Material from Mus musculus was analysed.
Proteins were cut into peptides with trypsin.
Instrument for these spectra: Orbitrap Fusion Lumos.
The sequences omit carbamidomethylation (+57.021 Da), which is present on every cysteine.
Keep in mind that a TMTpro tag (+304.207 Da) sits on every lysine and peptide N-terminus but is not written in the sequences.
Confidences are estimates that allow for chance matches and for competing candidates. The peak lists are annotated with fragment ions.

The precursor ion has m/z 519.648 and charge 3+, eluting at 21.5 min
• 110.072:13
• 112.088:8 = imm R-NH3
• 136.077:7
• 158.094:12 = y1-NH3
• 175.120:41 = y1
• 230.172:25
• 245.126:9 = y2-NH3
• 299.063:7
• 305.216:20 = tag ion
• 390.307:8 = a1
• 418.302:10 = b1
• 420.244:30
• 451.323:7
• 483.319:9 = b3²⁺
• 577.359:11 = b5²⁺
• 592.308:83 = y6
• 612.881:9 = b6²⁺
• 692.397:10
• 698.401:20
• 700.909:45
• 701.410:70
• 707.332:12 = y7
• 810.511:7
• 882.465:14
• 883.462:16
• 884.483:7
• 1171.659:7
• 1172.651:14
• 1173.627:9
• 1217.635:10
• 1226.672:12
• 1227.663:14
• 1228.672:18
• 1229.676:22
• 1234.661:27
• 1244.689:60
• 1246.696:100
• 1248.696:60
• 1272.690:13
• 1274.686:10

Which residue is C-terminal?
Arginine, R.

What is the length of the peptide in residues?
The peptide has 9 residues.

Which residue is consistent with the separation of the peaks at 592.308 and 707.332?
The gap amounts to 115.024; the matching residue is aspartate (D) at residue mass 115.027.

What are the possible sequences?
1. IKDSTAASR | very high, 99%

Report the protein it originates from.
Phosphatidylinositol-binding clathrin assembly protein (Picalm, Q7M6Y3), residues 290 to 298.

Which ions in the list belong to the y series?
y1, y6 and y7.

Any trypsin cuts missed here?
The count is 1, after K2.